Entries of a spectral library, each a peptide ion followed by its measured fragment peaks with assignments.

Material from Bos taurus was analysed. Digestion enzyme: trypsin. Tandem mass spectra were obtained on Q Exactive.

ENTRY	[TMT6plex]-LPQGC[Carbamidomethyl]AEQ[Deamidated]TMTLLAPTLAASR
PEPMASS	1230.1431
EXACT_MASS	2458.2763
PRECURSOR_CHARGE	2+
m/e,I,assignment
101.07,4,imm(Q)
110.07,9,
112.09,2,imm(R-NH3)
115.09,6,
120.08,7,
121.03,2,
136.08,10,
138.05,36,
141.10,2,
144.07,4,
157.13,2,
158.09,2,y1-NH3
159.09,7,
168.07,11,
173.15,4,
175.12,13,y1
175.16,6,
181.10,3,
186.08,5,
186.15,5,
188.16,8,
198.12,2,
199.11,4,
204.09,12,
226.12,9,
227.10,3,
229.17,4,
230.17,100,tag ion
248.18,31,
283.14,4,int. PQG
315.26,29,a1
337.15,4,
342.25,2,
343.25,42,b1
366.14,3,
376.28,10,
383.23,2,int. LAPT
404.23,3,y4
442.32,6,
443.17,2,int. PQGC[Carbamidomethyl]
473.33,7,
541.39,4,
568.36,3,b3
643.25,3,int. PQGC[Carbamidomethyl]AE
698.38,3,y7-NH3
715.41,15,y7
786.45,10,y8
857.52,3,
899.53,6,y9
958.58,3,
985.51,2,b7
1012.62,4,y10
1029.61,3,
1059.02,5,y20²⁺
1113.67,4,y11
1114.55,2,b8
1221.65,6,parent-NH3²⁺
1222.12,3,
1244.70,3,y12
1345.75,6,y13
1346.72,2,
1474.79,3,y14
1603.84,3,y15
1674.85,3,y16
Confidence: very strong, 99%

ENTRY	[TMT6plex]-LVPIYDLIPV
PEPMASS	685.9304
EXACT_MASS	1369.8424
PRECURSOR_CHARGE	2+
m/e,I,assignment
101.07,6,
102.05,1,
110.07,9,
119.05,2,
120.08,18,
136.08,30,imm(Y)
158.09,2,
159.09,10,
167.06,2,
169.13,5,
173.09,2,
175.12,3,
183.11,1,
183.15,5,int. PI-CO
188.07,2,
197.13,2,y2-H2O
200.10,1,
201.12,4,
205.10,3,
211.14,4,int. PI
215.14,100,y2
225.04,2,
230.17,23,tag ion
239.09,2,
248.18,7,
270.19,5,
279.10,8,int. YD
302.15,12,
315.26,9,a1
343.25,32,b1
359.03,5,
376.28,8,
408.26,2,
414.33,6,a2
428.26,2,
441.32,3,
442.32,56,b2
458.28,3,
463.31,2,
473.33,4,
489.23,8,int. PIYD
506.32,3,
539.37,2,b3
571.36,3,
602.32,2,int. PIYDL
619.40,4,
624.46,3,a4
652.46,20,b4
673.37,2,
732.48,2,
786.46,1,
798.49,2,
812.47,2,
815.52,3,b5
855.51,2,
911.54,2,
926.56,4,
929.55,2,
930.55,46,b6
1015.63,2,
1043.63,13,b7
1054.60,2,
1156.73,4,
1157.72,2,
Confidence: very strong, 99%

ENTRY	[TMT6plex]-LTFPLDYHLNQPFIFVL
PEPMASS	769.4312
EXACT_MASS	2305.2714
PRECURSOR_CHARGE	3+
m/e,I,assignment
101.07,6,imm(Q)
103.05,8,
110.07,44,imm(H)
120.08,100,imm(F)
132.10,3,y1
136.08,35,imm(Y)
159.09,13,
173.13,4,
175.12,7,
183.15,3,int. PL-CO
188.16,2,
199.11,3,
201.12,5,
211.14,3,int. PL
215.14,2,
217.13,10,int. FP-CO
219.15,15,int. FV-CO
227.10,4,
230.17,24,tag ion
233.16,4,int. FI-CO
243.11,5,int. NQ
245.13,8,int. FP
247.14,5,int. FV
248.18,13,
261.16,2,int. FI
301.13,2,int. YH
326.17,3,int. PLD
340.19,3,
343.25,5,b1
376.28,11,
444.30,5,b2
473.33,16,
591.37,15,b3
594.83,4,
604.37,7,
608.83,16,b8²⁺
656.31,3,
665.38,7,b9²⁺
708.39,3,
714.38,3,
722.39,17,b10²⁺
730.91,8,
731.41,8,
734.41,3,
735.41,3,
760.42,5,
772.42,2,
772.92,4,
777.91,6,b11-NH3²⁺
786.42,33,b11²⁺
834.94,3,
835.44,4,
848.47,3,
894.48,4,
894.98,6,
908.48,12,b13²⁺
916.53,18,b6
918.53,3,
951.02,4,
965.02,3,b14²⁺
965.51,4,b14²⁺ M+1
1079.59,14,b7
1081.59,3,
1216.65,3,b8
Confidence: very strong, 99%

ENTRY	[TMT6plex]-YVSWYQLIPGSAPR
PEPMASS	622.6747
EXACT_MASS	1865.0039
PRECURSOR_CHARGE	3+
m/e,I,assignment
101.07,17,imm(Q)
110.07,9,
115.09,4,
116.07,2,
119.05,5,
120.08,19,
136.08,98,imm(Y)
140.08,3,
155.08,6,int. PG
158.09,4,y1-NH3
159.09,26,imm(W)
175.12,9,y1
181.10,6,
187.09,4,
197.13,2,
212.14,8,
214.15,2,
224.10,3,int. PGS-H2O
230.17,22,tag ion
242.11,7,int. PGS
248.18,15,
255.15,22,y2-NH3
260.11,3,
272.17,6,y2
285.16,3,
292.13,10,int. YQ
292.66,17,y6²⁺
295.14,6,
313.15,7,int. PGSA
326.18,2,y3-NH3
365.24,3,a1
374.20,3,
376.28,8,
383.21,3,
393.23,9,b1
430.24,4,y4
473.33,4,
487.26,14,y5
492.30,12,b2
534.34,4,
543.33,2,
561.32,5,b3-H2O
566.30,2,y6-H2O
567.29,6,y6-NH3
571.36,3,
579.33,25,b3
584.32,100,y6
648.36,2,
691.70,3,
697.40,10,y7
718.44,4,
719.42,2,
737.42,10,a4
747.40,8,b4-H2O
765.41,37,b4
799.42,3,
810.49,6,y8
900.48,4,a5
928.48,20,b5
938.54,3,y9
945.50,3,
1028.54,4,a6
1056.53,21,b6
1169.62,5,b7
Confidence: very strong, 99%

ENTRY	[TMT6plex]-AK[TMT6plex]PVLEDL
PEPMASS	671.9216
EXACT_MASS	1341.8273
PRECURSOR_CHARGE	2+
m/e,I,assignment
102.06,4,imm(E)
110.07,29,
119.05,5,
120.08,9,
132.10,8,y1
136.08,33,
156.12,4,
157.13,7,
159.09,4,
169.13,9,
173.15,6,
175.12,5,
175.16,8,
186.15,5,
188.16,9,
197.13,10,
201.12,5,
215.14,4,
229.17,3,
230.17,100,tag ion
237.17,4,
243.13,4,
247.13,7,y2
248.18,45,
273.21,12,a1
288.20,5,
301.21,16,b1
310.21,4,int. PVL
315.74,17,
318.23,7,
329.74,23,
345.20,4,
358.16,4,y3-H2O
376.28,16,
378.26,5,
386.26,3,
413.80,40,
427.30,5,
427.80,41,b4²⁺
460.22,12,
462.34,3,
470.34,14,
473.33,17,
474.34,8,
475.35,4,
484.34,28,b5²⁺
502.34,23,
534.86,8,
548.86,26,b6²⁺
570.38,4,
606.37,49,b7²⁺
615.38,25,
630.47,4,a2
658.47,10,b2
685.38,4,y6
698.46,6,
811.55,5,
826.59,3,a4
854.59,5,b4
940.58,4,
941.60,4,
1055.62,6,
1186.71,15,
1187.71,16,
Confidence: very strong, 99%

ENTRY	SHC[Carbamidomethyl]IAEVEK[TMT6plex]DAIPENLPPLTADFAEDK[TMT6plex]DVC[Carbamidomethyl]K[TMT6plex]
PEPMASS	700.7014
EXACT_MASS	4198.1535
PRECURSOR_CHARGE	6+
m/e,I,assignment
102.06,15,imm(E)
110.07,27,imm(H)
120.08,85,imm(F)
136.08,13,
173.09,8,int. TA
183.15,22,int. IP-CO
197.10,9,a2
199.11,18,int. PE-CO
208.07,13,
211.14,12,int. IP
225.10,89,b2
227.10,40,int. PE
230.17,89,tag ion
248.18,100,
308.20,13,int. LPP
341.15,69,int. PEN
345.20,14,
376.28,30,y1
385.13,41,b3
391.23,9,
407.20,11,
426.23,15,
442.32,11,
454.23,26,int. IPEN
473.29,13,
492.26,21,
498.20,11,
536.31,58,y2
541.39,9,
551.28,8,int. PENLP
554.33,28,y5²⁺
569.25,14,b5
588.32,9,int. DK[TMT6plex]D
591.33,28,
595.31,28,int. PPLTAD
602.33,18,int. EK[TMT6plex]D
611.85,22,y6²⁺
628.42,11,
635.37,18,y3
673.37,9,int. EK[TMT6plex]DA
676.37,31,y7²⁺
698.29,16,b6
711.89,33,y8²⁺
717.36,10,int. EDK[TMT6plex]D
722.05,32,y15³⁺
735.37,49,b11²⁺
750.40,12,y4
755.43,23,
765.39,9,
785.42,20,y9²⁺
786.44,11,
791.91,34,b12²⁺
842.94,20,y10²⁺
878.45,13,y11²⁺
901.48,16,
927.00,12,
928.98,17,y12²⁺
971.53,13,
972.03,23,
1014.57,9,
1034.05,13,y14²⁺
1082.57,16,y15²⁺
1085.60,11,
1174.60,8,
Confidence: very strong, 99%